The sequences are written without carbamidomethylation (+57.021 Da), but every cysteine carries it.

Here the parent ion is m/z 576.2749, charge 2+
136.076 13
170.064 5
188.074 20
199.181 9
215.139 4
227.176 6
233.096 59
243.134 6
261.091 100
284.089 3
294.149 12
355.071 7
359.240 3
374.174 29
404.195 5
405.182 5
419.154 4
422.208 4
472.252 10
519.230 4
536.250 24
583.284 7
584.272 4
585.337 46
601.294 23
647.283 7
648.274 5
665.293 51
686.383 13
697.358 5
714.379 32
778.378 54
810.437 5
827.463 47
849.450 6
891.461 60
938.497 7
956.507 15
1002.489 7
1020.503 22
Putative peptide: MELLENQM[Oxidation]K (prob. 99%)
Mods: oxidation on M8
Formula: C47H82N12O17S2
Calculated mass: 1150.5362 Da
Precursor mass error: -0.9 ppm
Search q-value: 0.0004
Precursor neutral mass: 1150.535 Da
Order not shown by the fragments: M8-K9
Peak assignments: 199.181 -> internal LL-28, 215.139 -> internal EL-28, 227.176 -> internal LL, 233.096 -> a2, 243.134 -> internal EL, 261.091 -> b2, 294.149 -> y2, 374.174 -> b3, 404.195 -> y3-18, 405.182 -> y3-17, 422.208 -> y3, 472.252 -> y4-64, 536.250 -> y4, 601.294 -> y5-64, 647.283 -> y5-18, 665.293 -> y5, 714.379 -> y6-64, 778.378 -> y6, 827.463 -> y7-64, 891.461 -> y7, 956.507 -> y8-64, 1002.489 -> y8-18, 1020.503 -> y8

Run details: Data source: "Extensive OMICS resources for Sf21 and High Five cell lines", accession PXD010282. Organisms in this study: Spodoptera frugiperda and Trichoplusia ni. Sample conditions: strain: High Five; material: cells; extract: tryptic peptides, high pH reversed-phase prefractionated; method: MaxQuant Andromeda peak list, HCD FTMS. Enzymatic digestion was performed using trypsin. Note that fragments of known charge are reported as if singly charged.